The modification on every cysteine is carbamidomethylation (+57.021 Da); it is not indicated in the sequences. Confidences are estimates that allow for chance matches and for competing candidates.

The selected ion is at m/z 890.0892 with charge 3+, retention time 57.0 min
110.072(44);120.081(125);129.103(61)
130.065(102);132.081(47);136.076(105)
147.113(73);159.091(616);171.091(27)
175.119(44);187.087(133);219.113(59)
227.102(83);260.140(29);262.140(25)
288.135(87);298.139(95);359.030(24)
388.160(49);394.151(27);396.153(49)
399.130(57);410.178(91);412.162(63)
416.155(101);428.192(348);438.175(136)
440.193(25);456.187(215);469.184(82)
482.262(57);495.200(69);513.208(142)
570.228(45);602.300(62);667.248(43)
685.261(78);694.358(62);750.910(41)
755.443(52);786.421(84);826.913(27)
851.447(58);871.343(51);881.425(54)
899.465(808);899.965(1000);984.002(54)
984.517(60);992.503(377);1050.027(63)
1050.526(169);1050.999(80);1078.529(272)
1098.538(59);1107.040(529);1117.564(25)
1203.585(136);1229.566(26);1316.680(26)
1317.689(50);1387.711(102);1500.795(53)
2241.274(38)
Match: (-17.03)-QGTWGGDWPEALAISQRWQQQDK
Estimated probability: 0.99
Could also be: none close
Mods: cyclisation to pyroglutamate on the N-terminus | Calculated monoisotopic mass: 2667.2466 Da | Error: -0.3 ppm | Share of listed intensity explained: 79%
Ion assignments: y1 = 147.11; y2 = 262.14; y9 = 1203.59; y9++ = 602.30; y10 = 1316.68; y11 = 1387.71; y11++ = 694.36; y12 = 1500.80; y12++ = 750.91; y13++ = 786.42; y15++ = 899.47; y16++ = 992.50; y17++ = 1050.03; y18++ = 1078.53; y19++ = 1107.04; b4 = 456.19; b5 = 513.21; b6 = 570.23; b7 = 685.26; b8 = 871.34; y1-H2O = 129.10; y3-NH3++ = 187.09; y8-H2O = 1098.54; y16-NH3++ = 984.00; b4-H2O = 438.18; b5-H2O = 495.20; b7-H2O = 667.25; a4 = 428.19; PE internal = 227.10; TW-CO internal = 260.14; TW internal = 288.14; PEA internal = 298.14; WGGD internal = 416.16; PEALA internal = 482.26; W immonium = 159.09; y15++ isotope = 899.97

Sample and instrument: Species of origin: Homo sapiens. Digestion was done with trypsin. The spectra were recorded with HCD fragmentation.